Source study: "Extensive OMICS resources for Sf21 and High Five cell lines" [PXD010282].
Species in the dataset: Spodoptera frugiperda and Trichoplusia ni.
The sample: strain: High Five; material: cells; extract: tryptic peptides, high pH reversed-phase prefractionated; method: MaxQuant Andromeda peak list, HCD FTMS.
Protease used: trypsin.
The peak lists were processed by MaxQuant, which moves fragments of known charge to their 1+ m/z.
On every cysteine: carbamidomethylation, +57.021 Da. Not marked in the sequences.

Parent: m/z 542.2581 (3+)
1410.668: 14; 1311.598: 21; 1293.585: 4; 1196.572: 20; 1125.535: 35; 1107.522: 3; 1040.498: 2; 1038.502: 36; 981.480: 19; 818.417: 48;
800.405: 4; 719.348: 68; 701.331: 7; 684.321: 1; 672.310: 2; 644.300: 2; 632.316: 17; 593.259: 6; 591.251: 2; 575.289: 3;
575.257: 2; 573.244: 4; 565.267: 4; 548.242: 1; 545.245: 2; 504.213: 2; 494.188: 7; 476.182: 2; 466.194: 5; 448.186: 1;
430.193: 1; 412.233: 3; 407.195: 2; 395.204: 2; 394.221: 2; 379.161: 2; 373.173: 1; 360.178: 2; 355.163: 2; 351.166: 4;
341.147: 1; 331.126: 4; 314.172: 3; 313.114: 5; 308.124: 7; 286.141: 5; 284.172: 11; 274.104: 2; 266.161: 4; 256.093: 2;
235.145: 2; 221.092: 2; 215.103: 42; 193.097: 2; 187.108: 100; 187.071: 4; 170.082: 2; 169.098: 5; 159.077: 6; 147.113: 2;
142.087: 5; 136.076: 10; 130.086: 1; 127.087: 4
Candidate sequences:
#1 DVVDASGYVSGYQHK (very strong, 99%)
Mods: none
Formula: C71H105N19O25
Precursor error: -0.3 ppm
Explained intensity: 87%
Cleavages seen: 13 of 14
Taxon: Trichoplusia ni
Stretches of unproven order: D1-V2
Peak labels:
130.086: y1-NH3
136.076: imm. Y
147.113: y1
159.077: int. AS
187.071: int. DA
187.108: a2
193.097: int. GY-CO
215.103: b2
221.092: int. GY
256.093: int. DAS-H2O
266.161: y2-H2O
274.104: int. DAS
284.172: y2
286.141: int. VDA
308.124: int. SGY
314.172: b3
331.126: int. DASG
360.178: y6^2+
373.173: int. VDAS
379.161: int. ASGY
394.221: y3-H2O
395.204: y3-NH3
407.195: int. SGYV
412.233: y3
575.289: y4
632.316: y5
701.331: y6-H2O
719.348: y6
800.405: y7-H2O
818.417: y7
981.480: y8
1038.502: y9
1107.522: y10-H2O
1125.535: y10
1196.572: y11
1293.585: y12-H2O
1311.598: y12
1410.668: y13